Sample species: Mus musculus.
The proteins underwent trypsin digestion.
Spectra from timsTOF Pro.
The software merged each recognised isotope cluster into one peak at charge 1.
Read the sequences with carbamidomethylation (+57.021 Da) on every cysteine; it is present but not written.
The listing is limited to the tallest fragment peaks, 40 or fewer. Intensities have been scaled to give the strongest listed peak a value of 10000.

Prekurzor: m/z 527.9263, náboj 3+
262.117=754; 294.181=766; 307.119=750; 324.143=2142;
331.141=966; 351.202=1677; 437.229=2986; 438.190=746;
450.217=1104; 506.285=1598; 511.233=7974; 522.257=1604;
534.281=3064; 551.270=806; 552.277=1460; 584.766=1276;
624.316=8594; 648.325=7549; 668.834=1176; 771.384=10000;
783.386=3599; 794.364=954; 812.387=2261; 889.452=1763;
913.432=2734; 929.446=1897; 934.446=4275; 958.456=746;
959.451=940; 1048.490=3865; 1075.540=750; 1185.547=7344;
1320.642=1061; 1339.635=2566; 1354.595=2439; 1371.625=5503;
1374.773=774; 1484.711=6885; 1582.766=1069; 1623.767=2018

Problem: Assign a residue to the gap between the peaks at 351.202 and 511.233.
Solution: Measured gap 160.031 versus residue mass 160.031: a match to cysteine (C) with carbamidomethylation.

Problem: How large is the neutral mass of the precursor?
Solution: Taking the proton mass 1.00728 off the m/z and then multiplying by 3 gives 1580.757 Da.

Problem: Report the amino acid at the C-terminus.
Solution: Lysine (K).

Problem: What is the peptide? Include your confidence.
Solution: {"PLWHNYFLCGFK": "99%"}

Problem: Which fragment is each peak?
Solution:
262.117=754 [?]; 294.181=766 [y2]; 307.119=750 [?]; 324.143=2142 [internal WH];
331.141=966 [internal LCG]; 351.202=1677 [y3]; 437.229=2986 [internal LWH]; 438.190=746 [internal WHN];
450.217=1104 [?]; 506.285=1598 [a4]; 511.233=7974 [y4]; 522.257=1604 [?];
534.281=3064 [b4]; 551.270=806 [internal LWHN]; 552.277=1460 [?]; 584.766=1276 [y9-17^2+];
624.316=8594 [y5]; 648.325=7549 [b5]; 668.834=1176 [?]; 771.384=10000 [y6];
783.386=3599 [?]; 794.364=954 [b6-17]; 812.387=2261 [?]; 889.452=1763 [?];
913.432=2734 [?]; 929.446=1897 [?]; 934.446=4275 [y7]; 958.456=746 [b7];
959.451=940 [?]; 1048.490=3865 [y8]; 1075.540=750 [?]; 1185.547=7344 [y9];
1320.642=1061 [?]; 1339.635=2566 [?]; 1354.595=2439 [y10-17]; 1371.625=5503 [y10];
1374.773=774 [?]; 1484.711=6885 [y11]; 1582.766=1069 [?]; 1623.767=2018 [?]

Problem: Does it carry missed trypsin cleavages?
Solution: No site was missed.